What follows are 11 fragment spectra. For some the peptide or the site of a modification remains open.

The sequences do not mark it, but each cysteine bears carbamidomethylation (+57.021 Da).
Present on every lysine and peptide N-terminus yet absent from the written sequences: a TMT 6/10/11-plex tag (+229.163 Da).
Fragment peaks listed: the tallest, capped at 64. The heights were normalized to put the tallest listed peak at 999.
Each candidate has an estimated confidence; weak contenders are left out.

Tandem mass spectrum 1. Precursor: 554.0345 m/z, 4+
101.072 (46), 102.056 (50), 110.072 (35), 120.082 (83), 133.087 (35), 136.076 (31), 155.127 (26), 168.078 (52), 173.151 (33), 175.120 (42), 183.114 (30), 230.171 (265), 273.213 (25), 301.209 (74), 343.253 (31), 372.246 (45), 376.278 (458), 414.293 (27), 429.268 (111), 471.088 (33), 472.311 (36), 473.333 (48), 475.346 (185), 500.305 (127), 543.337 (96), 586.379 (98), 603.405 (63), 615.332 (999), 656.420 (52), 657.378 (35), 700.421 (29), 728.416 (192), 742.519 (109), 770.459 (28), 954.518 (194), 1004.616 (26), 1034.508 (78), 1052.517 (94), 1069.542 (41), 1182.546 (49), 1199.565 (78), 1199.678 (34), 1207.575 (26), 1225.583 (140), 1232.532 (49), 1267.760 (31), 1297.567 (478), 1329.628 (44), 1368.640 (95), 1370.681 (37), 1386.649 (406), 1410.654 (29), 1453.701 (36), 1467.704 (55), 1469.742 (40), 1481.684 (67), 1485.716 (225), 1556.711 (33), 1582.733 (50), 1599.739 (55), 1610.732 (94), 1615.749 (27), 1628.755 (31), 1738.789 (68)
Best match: AAGADIVGMEDLAEQVK, carrying a calcium ion in place of two protons (+37.947 Da) at an undetermined site
Posterior probability: 0.90
Lower-ranked matches: none found
Fragment annotation:
mz,ion
101.072,Q immonium
102.056,E immonium
230.171,intact tag
273.213,a1
301.209,b1
372.246,b2
376.278,y1
429.268,b3
471.088,GME(ca)D internal
472.311,a4
475.346,y2
500.305,b4
586.379,y3-17
603.405,y3
615.332,b5
700.421,a6
728.416,b6
1182.546,b10
1297.567,b11
1329.628,y9
1368.640,y10-18
1386.649,y10
1410.654,b12
1453.701,a13
1467.704,y11-18
1481.684,b13
1485.716,y11
1582.733,a14
1610.732,b14
1738.789,b15

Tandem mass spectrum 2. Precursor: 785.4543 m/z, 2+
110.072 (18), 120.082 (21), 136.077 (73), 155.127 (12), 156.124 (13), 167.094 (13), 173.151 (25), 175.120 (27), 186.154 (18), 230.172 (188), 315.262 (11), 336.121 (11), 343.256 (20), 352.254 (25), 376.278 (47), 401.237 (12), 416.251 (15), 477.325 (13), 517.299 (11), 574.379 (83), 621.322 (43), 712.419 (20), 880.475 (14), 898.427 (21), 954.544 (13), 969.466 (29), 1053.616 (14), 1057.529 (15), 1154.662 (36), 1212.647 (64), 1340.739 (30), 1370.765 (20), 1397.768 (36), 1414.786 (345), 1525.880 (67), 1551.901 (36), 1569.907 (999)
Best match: WTVLETVGGK plus a sodium ion in place of a proton (+21.982 Da), site not determined
Posterior probability: 0.40
Lower-ranked matches: none found
Fragment annotation:
mz,ion
230.172,intact tag
376.278,y1
416.251,b1
517.299,b2
880.475,b5
954.544,y7
1053.616,y8
1154.662,y9
1569.907,parent

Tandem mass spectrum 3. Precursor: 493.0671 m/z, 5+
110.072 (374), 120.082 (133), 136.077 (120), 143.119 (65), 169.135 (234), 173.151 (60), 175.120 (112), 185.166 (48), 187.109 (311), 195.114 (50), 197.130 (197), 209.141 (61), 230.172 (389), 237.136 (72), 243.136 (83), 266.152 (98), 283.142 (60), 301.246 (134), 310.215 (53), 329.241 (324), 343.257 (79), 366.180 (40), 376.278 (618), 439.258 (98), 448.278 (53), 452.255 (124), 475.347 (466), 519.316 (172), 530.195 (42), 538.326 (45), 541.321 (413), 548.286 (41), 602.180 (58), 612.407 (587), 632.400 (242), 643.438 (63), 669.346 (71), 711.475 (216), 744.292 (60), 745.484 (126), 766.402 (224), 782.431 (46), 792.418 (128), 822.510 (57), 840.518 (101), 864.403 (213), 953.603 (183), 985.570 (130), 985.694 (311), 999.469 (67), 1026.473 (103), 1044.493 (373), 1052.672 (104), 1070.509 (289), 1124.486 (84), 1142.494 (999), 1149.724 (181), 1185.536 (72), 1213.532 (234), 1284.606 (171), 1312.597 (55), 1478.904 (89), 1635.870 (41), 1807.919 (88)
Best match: VPDIGDYDAVPVIEVHVK with a calcium ion in place of two protons (+37.947 Da); the site is not settled
Posterior probability: 0.90
Lower-ranked matches: none found
Fragment annotation:
mz,ion
110.072,H immonium
136.077,Y immonium
169.135,VP-28 internal
197.130,VP internal
209.141,VH-28 internal
230.172,intact tag
237.136,VH internal
243.136,IE internal
301.246,a1
310.215,PVI internal
329.241,b1
366.180,EVH internal
376.278,y1
439.258,PVIE internal
475.347,y2
538.326,PVIEV internal
541.321,b3
612.407,y3
711.475,y4
822.510,y5-18
840.518,y5
953.603,y6
1052.672,y7
1124.486,b8-18
1142.494,b8
1149.724,y8
1185.536,a9
1213.532,b9
1284.606,a10
1312.597,b10
1635.870,y12
1807.919,y14

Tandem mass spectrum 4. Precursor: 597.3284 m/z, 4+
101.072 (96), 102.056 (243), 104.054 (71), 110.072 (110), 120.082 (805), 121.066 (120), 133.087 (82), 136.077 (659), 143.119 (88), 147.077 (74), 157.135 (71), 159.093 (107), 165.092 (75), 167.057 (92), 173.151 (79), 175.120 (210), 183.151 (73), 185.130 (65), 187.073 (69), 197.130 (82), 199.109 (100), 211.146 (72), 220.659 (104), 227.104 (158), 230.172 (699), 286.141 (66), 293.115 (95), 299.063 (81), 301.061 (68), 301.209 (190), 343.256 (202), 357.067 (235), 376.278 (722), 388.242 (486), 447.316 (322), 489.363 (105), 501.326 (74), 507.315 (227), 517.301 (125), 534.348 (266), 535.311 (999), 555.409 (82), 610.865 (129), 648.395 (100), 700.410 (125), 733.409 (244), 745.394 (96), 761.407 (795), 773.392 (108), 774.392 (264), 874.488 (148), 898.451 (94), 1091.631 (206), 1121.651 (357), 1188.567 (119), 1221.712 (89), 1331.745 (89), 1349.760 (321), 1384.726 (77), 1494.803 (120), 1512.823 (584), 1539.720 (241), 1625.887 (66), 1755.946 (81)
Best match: ASFPEIYEVPLLGGQSAK plus a sodium ion in place of a proton (+21.982 Da), site not determined
Posterior probability: 0.90
Lower-ranked matches: none found
Fragment annotation:
mz,ion
101.072,Q immonium
102.056,E immonium
120.082,F immonium
136.077,Y immonium
183.151,PL-28 internal
197.130,VP internal
199.109,PE-28 internal
211.146,PL internal
227.104,PE internal
230.172,intact tag
301.209,b1
376.278,y1
388.242,b2
447.316,y2
507.315,a3
517.301,b3-18
534.348,y3
535.311,b3
733.409,a5
761.407,b5
874.488,b6
1188.567,b8
1331.745,y11-18
1349.760,y11
1494.803,y12-18
1512.823,y12

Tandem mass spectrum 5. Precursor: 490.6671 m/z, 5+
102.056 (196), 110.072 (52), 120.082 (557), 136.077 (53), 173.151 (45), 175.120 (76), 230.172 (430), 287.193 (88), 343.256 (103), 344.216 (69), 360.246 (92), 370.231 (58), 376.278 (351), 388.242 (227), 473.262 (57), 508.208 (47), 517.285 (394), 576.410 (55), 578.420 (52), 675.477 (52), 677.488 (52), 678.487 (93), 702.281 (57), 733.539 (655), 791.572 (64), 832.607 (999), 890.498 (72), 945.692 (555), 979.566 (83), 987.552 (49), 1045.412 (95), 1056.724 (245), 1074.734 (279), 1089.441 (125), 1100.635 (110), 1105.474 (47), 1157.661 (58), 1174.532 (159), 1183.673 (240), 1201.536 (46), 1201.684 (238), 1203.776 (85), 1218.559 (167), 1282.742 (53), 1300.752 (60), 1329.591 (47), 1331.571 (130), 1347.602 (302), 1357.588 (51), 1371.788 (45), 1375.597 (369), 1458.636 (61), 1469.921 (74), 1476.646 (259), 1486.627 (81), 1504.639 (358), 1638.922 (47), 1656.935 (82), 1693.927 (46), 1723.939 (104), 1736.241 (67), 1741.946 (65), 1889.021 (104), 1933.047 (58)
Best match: GTEFENSTLEEIVKK + a calcium ion in place of two protons (+37.947 Da) (site open)
Posterior probability: 0.90
Lower-ranked matches: none found
Fragment annotation:
mz,ion
102.056,E immonium
120.082,F immonium
230.172,intact tag
287.193,b1
360.246,a2
370.231,b2-18
376.278,y1
388.242,b2
517.285,b3
733.539,y2
832.607,y3
945.692,y4
1056.724,y5-18
1074.734,y5
1347.602,a10
1357.588,b10-18
1375.597,b10
1476.646,a11
1486.627,b11-18
1504.639,b11
1638.922,y10-18
1656.935,y10
1933.047,y12

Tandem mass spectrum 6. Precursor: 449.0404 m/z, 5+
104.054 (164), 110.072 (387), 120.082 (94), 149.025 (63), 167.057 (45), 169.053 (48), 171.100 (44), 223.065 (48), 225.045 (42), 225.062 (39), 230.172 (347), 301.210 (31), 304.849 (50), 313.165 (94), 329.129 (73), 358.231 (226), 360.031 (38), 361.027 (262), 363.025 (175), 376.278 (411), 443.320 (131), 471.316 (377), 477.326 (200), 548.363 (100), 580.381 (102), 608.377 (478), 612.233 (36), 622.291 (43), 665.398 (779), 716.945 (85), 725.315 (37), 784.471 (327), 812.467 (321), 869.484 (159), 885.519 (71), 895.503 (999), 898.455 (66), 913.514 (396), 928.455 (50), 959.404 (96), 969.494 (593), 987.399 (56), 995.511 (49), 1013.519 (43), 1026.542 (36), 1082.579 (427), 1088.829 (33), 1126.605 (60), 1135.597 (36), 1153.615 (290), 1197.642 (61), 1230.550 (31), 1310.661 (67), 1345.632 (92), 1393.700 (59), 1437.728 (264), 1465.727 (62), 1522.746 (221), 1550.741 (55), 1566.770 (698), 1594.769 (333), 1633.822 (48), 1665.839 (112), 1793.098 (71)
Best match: AGLHGFTMALAQEVATK and a calcium ion in place of two protons (+37.947 Da), position not fixed by the fragments
Posterior probability: 0.90
Lower-ranked matches: none found
Fragment annotation:
mz,ion
104.054,M immonium
110.072,H immonium
120.082,F immonium
230.172,intact tag
301.210,b1
358.231,b2
376.278,y1
443.320,a3
471.316,b3
477.326,y2
548.363,y3
580.381,a4
608.377,b4
665.398,b5
784.471,a6
812.467,b6
885.519,a7
895.503,b7-18
913.514,b7
995.511,y7-18
1013.519,y7
1026.542,b8-18
1126.605,y8
1197.642,y9
1310.661,y10-18
1566.770,a13
1594.769,b13
1633.822,y13

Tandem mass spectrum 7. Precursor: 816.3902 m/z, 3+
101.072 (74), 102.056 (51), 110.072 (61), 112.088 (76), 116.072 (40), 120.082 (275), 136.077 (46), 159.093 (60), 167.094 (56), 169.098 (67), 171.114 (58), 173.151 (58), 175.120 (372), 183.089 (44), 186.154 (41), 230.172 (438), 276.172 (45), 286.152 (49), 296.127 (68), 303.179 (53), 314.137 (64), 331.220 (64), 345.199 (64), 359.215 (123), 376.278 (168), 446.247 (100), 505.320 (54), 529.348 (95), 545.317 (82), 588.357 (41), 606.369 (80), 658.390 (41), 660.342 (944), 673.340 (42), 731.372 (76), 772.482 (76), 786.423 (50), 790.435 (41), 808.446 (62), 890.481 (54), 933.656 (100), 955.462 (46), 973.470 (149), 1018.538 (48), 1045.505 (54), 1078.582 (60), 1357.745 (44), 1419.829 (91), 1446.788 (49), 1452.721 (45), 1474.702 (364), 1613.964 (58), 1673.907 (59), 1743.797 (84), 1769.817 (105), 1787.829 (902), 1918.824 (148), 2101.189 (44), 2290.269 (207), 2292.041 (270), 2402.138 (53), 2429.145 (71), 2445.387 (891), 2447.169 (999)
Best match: ESVDPTDAFSEQTMELLQR and a sodium ion in place of a proton (+21.982 Da), position not fixed by the fragments
Posterior probability: 0.90
Lower-ranked matches: none found
Fragment annotation:
mz,ion
101.072,Q immonium
102.056,E immonium
112.088,R-17 immonium
120.082,F immonium
175.120,y1
230.172,intact tag
286.152,y2-17
296.127,DPT-18 internal
303.179,y2
314.137,DPT internal
331.220,a1
359.215,b1
446.247,b2
529.348,y4
545.317,b3
658.390,y5
660.342,b4
890.481,y7
955.462,b7-18
973.470,b7
1018.538,y8
1474.702,y12
1769.817,y15-18
1787.829,y15
1918.824,b15
2447.169,parent

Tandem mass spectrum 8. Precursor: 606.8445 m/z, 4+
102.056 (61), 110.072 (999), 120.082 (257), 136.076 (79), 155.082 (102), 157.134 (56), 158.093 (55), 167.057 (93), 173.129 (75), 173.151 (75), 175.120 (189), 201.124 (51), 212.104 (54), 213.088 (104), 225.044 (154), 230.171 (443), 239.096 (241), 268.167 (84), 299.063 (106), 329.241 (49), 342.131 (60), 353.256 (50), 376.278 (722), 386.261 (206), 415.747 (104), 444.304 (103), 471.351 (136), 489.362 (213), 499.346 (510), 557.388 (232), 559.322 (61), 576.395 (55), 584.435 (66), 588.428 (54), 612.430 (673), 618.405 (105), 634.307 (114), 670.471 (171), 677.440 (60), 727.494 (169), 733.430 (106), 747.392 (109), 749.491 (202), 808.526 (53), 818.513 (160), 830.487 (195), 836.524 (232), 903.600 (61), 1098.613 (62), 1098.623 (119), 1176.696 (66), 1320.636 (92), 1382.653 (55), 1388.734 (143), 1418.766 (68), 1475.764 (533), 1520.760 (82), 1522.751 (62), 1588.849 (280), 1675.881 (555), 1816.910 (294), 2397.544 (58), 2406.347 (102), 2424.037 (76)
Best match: VGILHSLSGTMAISETSLK + a sodium ion in place of a proton (+21.982 Da) (site open)
Posterior probability: 0.90
Lower-ranked matches: none found
Fragment annotation:
mz,ion
110.072,H immonium
173.129,SL-28 internal
201.124,SL internal
230.171,intact tag
329.241,b1
376.278,y1
386.261,b2
471.351,a3
489.362,y2
499.346,b3
576.395,y3
584.435,a4
612.430,b4
677.440,y4
749.491,b5
808.526,a6
818.513,b6-18
836.524,b6
1176.696,b10-18
1388.734,y11
1475.764,y12
1588.849,y13
1675.881,y14

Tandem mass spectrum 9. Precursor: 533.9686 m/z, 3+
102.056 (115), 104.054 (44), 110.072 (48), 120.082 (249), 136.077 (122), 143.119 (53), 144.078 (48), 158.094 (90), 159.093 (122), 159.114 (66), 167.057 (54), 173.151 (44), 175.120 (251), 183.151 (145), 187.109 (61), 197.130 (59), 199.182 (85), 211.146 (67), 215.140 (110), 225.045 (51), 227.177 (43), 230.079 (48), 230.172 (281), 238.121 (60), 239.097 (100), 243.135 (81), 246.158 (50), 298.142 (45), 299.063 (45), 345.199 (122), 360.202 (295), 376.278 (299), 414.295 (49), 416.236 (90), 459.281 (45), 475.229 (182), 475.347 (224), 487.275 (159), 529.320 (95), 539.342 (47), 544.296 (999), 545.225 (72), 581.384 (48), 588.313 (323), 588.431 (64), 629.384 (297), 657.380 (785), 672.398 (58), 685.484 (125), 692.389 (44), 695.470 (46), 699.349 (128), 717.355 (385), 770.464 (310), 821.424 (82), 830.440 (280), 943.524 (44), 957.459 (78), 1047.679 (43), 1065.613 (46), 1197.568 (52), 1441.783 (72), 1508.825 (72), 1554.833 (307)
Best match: DAAGILLEIN(deam)NAR
Posterior probability: 0.98
Lower-ranked matches: none found
Molecular formula: C66[13C]4H119N18[15N]O23
Order not shown by the fragments: none
Fragment annotation:
mz,ion
102.056,E immonium
158.094,y1-17
175.120,y1
199.182,IL-28 internal
215.140,LE-28 internal
227.177,IL internal
230.079,N(deam)N internal
230.172,intact tag
238.121,y4^2
243.135,LE internal
246.158,y2
345.199,b1
360.202,y3
416.236,b2
459.281,a3
475.229,y4
487.275,b3
544.296,b4
588.313,y5
629.384,a5
657.380,b5
699.349,y6-18
717.355,y6
770.464,b6
830.440,y7
943.524,y8

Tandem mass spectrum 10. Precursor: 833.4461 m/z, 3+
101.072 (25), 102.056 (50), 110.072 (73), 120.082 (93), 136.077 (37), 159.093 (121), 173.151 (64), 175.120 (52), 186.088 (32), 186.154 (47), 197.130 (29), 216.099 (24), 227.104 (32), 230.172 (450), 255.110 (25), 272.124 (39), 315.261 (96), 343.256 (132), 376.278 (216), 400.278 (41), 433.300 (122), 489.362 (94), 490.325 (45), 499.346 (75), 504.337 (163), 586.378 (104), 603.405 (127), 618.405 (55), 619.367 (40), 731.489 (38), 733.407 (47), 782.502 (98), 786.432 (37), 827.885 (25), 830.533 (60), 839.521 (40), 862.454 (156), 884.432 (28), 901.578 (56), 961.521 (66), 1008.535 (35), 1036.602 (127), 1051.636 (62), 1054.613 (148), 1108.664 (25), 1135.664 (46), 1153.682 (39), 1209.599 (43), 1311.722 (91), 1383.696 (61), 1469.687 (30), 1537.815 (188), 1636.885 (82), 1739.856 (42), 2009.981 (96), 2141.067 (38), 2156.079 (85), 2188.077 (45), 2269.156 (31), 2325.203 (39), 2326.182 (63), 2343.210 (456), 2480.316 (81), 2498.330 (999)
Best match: LFENEVPEMEQGLLEIK + a sodium ion in place of a proton (+21.982 Da) (site open)
Posterior probability: 0.90
Lower-ranked matches: none found
Fragment annotation:
mz,ion
101.072,Q immonium
102.056,E immonium
120.082,F immonium
230.172,intact tag
315.261,a1
343.256,b1
376.278,y1
489.362,y2
490.325,b2
618.405,y3
619.367,b3
731.489,y4
733.407,b4
862.454,b5
961.521,b6
1311.722,y9
1469.687,b10
1537.815,y11
1636.885,y12
2009.981,b15
2156.079,y16
2498.330,parent

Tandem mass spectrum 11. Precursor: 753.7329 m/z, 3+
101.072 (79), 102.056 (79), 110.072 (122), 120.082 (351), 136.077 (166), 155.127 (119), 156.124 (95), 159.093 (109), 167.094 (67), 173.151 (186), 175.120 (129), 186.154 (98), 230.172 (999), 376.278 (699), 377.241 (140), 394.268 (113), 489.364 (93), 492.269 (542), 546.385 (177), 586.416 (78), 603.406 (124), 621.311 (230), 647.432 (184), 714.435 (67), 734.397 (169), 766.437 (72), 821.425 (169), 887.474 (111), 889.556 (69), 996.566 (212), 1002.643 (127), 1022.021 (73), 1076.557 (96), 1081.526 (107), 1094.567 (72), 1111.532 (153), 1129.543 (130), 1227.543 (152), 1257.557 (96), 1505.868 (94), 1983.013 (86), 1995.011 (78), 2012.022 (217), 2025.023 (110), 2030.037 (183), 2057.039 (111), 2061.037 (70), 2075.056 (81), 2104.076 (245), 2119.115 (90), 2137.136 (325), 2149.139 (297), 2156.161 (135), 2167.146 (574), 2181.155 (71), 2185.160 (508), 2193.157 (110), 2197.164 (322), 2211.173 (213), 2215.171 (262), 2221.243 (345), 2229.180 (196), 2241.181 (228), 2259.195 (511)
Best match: FDELSPSVDLLETGIK with a calcium ion in place of two protons (+37.947 Da); the site is not settled
Posterior probability: 0.90
Lower-ranked matches: none found
Fragment annotation:
mz,ion
102.056,E immonium
120.082,F immonium
230.172,intact tag
376.278,y1
377.241,b1
489.364,y2
492.269,b2
546.385,y3
621.311,b3
647.432,y4
734.397,b4
821.425,b5
889.556,y6
1002.643,y7
1257.557,b9
2259.195,parent

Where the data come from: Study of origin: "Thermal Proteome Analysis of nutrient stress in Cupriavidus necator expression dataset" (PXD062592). Sample source (organism): Cupriavidus necator H16. The study examines how Cupriavidus necator H16 responds to nitrogen limitation, which induces PHA bioplastic production. Cells were grown 48 h in minimal gluconate medium with full or limited ammonium. They were compared by expression proteomics and by TMT-labelled thermal proteome profiling of intact cells across a heat gradient. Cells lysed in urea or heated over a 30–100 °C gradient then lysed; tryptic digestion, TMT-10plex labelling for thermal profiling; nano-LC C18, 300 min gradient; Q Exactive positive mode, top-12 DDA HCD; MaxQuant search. The protein sample was treated with trypsin for digestion. Analysis was carried out on Q Exactive. Multiply charged fragments may be listed at their singly charged m/z, since the data were charge-deconvoluted.